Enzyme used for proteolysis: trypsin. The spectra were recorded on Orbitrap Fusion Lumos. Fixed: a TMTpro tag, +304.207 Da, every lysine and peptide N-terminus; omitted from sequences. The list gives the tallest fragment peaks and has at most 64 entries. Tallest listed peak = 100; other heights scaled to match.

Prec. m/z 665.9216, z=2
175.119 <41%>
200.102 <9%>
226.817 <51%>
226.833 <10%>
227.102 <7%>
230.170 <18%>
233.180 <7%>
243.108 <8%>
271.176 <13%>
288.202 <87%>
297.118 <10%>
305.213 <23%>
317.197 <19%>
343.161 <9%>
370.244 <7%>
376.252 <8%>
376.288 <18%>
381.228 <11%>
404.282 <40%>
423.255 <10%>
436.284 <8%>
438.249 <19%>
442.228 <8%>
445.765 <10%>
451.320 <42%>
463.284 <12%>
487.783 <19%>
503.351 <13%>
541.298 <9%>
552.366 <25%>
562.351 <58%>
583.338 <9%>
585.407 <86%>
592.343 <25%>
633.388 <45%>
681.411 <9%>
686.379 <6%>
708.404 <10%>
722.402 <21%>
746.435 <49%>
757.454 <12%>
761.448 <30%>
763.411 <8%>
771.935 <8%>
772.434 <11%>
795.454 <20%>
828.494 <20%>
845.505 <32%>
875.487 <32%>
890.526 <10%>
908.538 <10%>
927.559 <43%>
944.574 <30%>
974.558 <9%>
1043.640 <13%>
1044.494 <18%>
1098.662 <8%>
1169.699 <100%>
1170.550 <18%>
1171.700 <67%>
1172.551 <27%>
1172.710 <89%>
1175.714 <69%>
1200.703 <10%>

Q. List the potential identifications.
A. VVAGDVVVIR
Confidence: 99%
Alternative assignments: nothing close

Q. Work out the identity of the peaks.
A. y1 (175.119), y2 (288.202), y5 (585.407), y7 (757.454), y8 (828.494), y9 (927.559), b1 (404.282), b2 (503.351), b5 (746.435), b6 (845.505), b7 (944.574), b8 (1043.640), y2-NH3 (271.176), y3-NH3 (370.244), a1 (376.288), VAGD internal (343.161), tag ion (305.213)
Probable second peptide in the scan: ASVAQNVILNETK/3 at m/z 665.73, with y1 (451.320), b2 (463.284), y2 (552.366), b3 (562.351), b4 (633.388), y3 (681.411), b5 (761.448), y4 (795.454), b6 (875.487), y5 (908.538), b7 (974.558)